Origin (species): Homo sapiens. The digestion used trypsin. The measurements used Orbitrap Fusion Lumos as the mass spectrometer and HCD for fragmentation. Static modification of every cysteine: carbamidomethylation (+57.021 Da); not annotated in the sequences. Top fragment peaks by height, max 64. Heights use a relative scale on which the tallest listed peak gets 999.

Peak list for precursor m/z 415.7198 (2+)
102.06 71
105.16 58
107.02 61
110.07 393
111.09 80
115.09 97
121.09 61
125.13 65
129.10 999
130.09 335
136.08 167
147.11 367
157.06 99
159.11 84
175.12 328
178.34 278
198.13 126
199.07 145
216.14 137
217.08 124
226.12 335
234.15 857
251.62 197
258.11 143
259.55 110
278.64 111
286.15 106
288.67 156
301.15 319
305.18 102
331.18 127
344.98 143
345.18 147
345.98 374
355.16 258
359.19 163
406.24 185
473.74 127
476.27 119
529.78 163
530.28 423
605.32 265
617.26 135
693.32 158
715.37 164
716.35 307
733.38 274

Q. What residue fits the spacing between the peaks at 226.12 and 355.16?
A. Subtraction gives 129.04, which matches the residue mass of glutamate (E) (129.04).

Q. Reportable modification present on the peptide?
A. None to report.

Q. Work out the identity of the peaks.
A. y1-H2O (129.10), y2 (234.15), y1 (147.11), b2 (226.12), y1-NH3 (130.09), y6-NH3 (716.35), y6 (733.38), y5 (605.32), b3 (355.16), y6-H2O (715.37), y3-H2O (345.18), y2-H2O (216.14), a2 (198.13), y4 (476.27), imm(E) (102.06)

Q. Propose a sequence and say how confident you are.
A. PQELESK
Probability: 98%
Competing matches: none found

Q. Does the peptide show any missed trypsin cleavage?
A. The peptide contains none.

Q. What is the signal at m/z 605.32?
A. m/z 605.32 represents y5, namely the last 5 residues (ELESK), charge 1+.

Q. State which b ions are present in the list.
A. b2 and b3.